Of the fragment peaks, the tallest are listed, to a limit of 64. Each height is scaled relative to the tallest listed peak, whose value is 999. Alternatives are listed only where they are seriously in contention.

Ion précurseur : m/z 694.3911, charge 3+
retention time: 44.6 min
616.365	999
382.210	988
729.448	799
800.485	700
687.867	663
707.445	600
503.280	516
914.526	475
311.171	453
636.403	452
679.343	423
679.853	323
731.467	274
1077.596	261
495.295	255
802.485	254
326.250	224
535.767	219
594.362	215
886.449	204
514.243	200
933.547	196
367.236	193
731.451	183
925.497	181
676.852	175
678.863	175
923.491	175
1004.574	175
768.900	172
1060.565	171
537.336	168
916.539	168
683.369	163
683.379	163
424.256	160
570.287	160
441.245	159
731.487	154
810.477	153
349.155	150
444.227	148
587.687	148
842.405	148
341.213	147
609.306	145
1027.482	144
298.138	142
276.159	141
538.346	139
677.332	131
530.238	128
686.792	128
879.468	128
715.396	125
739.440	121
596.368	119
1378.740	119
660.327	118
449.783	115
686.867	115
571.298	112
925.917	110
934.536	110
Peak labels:
m/z 276.159: y2
m/z 503.280: y4
m/z 616.365: y5
m/z 729.448: y6
m/z 800.485: y7
m/z 914.526: y8
m/z 1077.596: y9
m/z 687.867: y12(2+)
m/z 537.336: b5
m/z 636.403: b6
m/z 707.445: b7
m/z 933.547: b9
m/z 1004.574: b10
m/z 1060.565: y9-NH3
m/z 678.863: y12-H2O(2+)
m/z 679.343: y12-NH3(2+)
m/z 298.138: int. APE
m/z 311.171: int. PNV
m/z 382.210: int. PNVA
m/z 424.256: int. VIPN
Peptide call: IVIPNVAPEAYNALLNLEK
Est. probability: 99%
Not ruled out: none found
Modifications: none | Molecular formula: C96H157N23O28 | Precursor mass error: -2.6 ppm | Bonds covered: 11 of 18 | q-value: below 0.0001 | Neutral mass: 2080.151 Da | Residues the ladder does not order: I1-N5, P8-E9, N16-L17, E18-K19

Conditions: The origin of the sample is Flavobacterium sp. F52. Enzymatic digestion was performed using trypsin. Measured on Orbitrap Fusion.